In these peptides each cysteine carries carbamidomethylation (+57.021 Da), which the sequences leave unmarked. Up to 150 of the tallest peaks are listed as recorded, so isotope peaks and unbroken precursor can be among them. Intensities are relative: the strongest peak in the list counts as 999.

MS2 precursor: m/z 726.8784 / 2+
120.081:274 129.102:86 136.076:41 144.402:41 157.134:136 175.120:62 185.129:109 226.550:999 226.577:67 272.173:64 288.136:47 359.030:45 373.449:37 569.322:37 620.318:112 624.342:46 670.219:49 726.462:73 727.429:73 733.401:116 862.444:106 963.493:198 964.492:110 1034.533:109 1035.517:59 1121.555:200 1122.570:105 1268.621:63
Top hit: ALFSATELGYQPR
Confidence: 0.99
Lower-ranked matches: none found
PTMs: none | Molecular formula: C66H101N17O20 | Error: +0.9 ppm | Order taken from the database: A1-L2, G9-Q11
Explained peaks: 175.120 (y1+) | 272.173 (y2+) | 620.318 (y5+) | 733.401 (y6+) | 862.444 (y7+) | 963.493 (y8+) | 1034.533 (y9+) | 1121.555 (y10+) | 1268.621 (y11+) | 185.129 (b2+) | 1035.517 (b10-H2O+) | 157.134 (a2+) | 120.081 (immonium F) | 136.076 (immonium Y) | 964.492 (y8+ iso1)

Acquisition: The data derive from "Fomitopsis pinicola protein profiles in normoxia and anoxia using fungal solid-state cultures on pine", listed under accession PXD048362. The sample was sourced from Fomitopsis pinicola. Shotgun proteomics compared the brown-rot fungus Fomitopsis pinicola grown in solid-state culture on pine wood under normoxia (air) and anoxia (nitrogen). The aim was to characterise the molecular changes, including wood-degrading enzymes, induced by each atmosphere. The sample was digested using trypsin. These spectra were measured on Orbitrap Exploris 480.